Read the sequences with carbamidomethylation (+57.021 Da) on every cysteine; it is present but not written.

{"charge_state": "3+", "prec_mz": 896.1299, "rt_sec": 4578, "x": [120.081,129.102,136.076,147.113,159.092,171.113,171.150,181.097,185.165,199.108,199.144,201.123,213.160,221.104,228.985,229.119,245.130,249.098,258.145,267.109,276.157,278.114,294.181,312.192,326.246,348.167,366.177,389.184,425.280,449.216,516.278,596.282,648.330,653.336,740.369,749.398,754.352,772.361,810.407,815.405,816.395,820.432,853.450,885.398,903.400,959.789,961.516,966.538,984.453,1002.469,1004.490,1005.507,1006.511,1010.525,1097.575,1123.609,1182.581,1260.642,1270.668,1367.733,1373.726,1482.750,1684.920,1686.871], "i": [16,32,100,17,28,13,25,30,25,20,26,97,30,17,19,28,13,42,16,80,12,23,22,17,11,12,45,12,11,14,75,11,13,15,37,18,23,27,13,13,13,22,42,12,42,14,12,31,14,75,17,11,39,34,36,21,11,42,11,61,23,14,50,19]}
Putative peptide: EHVTFSAMVPTILYMILSHPNASK - high, 99%
Mods: none
Monoisotopic mass: 2685.3659 Da
Precursor error: +0.7 ppm
Matched intensity: 65%
Fragment annotation:
* 147.113 = y1
* 516.278 = y5
* 653.336 = y6
* 740.369 = y7
* 853.450 = y8
* 966.538 = y9
* 1097.575 = y10
* 1260.642 = y11
* 1373.726 = y12
* 1684.920 = y15
* 267.109 = b2
* 366.177 = b3
* 772.361 = b7
* 903.400 = b8
* 1002.469 = b9
* 129.102 = y1-H2O
* 249.098 = b2-H2O
* 348.167 = b3-H2O
* 449.216 = b4-H2O
* 596.282 = b5-H2O
* 754.352 = b7-H2O
* 885.398 = b8-H2O
* 984.453 = b9-H2O
* 648.330 = b12-H2O++
* 171.113 = PT-CO internal
* 181.097 = PT-H2O internal
* 199.108 = PT internal
* 201.123 = VT internal
* 245.130 = MI internal
* 294.181 = PTI-H2O internal
* 312.192 = PTI internal
* 389.184 = SAMV internal
* 120.081 = imm(F)
* 136.076 = imm(Y)

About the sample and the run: Sample conditions: organism: Metallosphaera javensis; material: whole cells; treatment: none (host monoculture). The proteins underwent trypsin digestion. The instrument was Orbitrap Exploris 480, and the fragmentation method was HCD.